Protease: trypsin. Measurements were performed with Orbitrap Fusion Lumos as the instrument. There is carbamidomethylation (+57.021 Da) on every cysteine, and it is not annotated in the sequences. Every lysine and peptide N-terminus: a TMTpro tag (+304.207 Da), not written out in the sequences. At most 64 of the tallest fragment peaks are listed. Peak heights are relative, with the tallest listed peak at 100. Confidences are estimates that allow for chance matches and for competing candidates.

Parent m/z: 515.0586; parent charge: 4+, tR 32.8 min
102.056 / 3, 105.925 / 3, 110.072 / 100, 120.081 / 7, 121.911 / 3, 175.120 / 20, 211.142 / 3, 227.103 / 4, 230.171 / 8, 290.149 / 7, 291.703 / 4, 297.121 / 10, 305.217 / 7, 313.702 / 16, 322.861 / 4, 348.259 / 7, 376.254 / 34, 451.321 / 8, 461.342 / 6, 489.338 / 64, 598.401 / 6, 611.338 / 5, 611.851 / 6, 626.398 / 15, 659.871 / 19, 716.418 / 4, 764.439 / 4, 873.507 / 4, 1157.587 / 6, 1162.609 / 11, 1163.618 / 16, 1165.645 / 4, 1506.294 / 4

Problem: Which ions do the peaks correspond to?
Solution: y1+ +R 175.120; y2+ +D 290.149; y7++ 611.338; y8++ +P 659.871; y9++ +L 716.418; b1+ +A 376.254; b2+ +I 489.338; b3+ +H 626.398; b3++ 313.702; a1+ 348.259; a2+ 461.342; a3+ 598.401; internal-PE 227.103; imm E 102.056; imm H 110.072; intact tag 305.217

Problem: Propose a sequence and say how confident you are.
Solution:
* AIHLPEQLKEDR [0.99]

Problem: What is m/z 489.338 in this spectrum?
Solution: At m/z 489.338 the ion is b2+, which denotes the first 2 residues (AI), charge 1+.